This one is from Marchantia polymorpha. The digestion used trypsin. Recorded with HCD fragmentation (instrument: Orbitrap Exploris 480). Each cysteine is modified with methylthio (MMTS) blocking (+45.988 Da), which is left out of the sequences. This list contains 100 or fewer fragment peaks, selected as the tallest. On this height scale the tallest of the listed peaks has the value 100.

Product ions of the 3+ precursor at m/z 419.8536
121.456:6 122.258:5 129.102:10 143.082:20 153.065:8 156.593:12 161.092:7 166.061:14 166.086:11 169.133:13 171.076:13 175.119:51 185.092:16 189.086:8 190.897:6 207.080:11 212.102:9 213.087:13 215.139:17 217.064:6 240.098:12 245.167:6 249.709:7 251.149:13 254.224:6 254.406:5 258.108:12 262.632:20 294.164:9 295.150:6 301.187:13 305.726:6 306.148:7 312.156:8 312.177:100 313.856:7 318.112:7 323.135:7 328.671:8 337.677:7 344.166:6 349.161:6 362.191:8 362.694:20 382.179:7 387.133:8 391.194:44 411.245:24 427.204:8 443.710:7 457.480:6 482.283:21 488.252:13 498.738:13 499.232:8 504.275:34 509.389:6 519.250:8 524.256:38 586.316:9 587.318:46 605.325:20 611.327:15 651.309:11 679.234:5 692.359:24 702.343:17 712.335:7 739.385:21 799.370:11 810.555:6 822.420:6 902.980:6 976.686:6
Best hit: DPVM(ox)STSPDHR (99%)
Precursor error: -5.2 ppm; Explained intensity: 31%; Bonds covered: 9 of 10; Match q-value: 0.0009; Protein's organism: Marchantia polymorpha; Precursor neutral mass: 1256.539 Da
Annotated peaks: 156.593 y2^2+, 175.119 y1, 185.092 a2, 213.087 b2, 262.632 y4^2+, 294.164 y2-18, 295.150 y2-17, 306.148 y5^2+, 312.156 b3, 312.177 y2, 344.166 int. PVM(ox), 349.161 y9^3+, 427.204 y3, 524.256 y4, 712.335 y6, 799.370 y7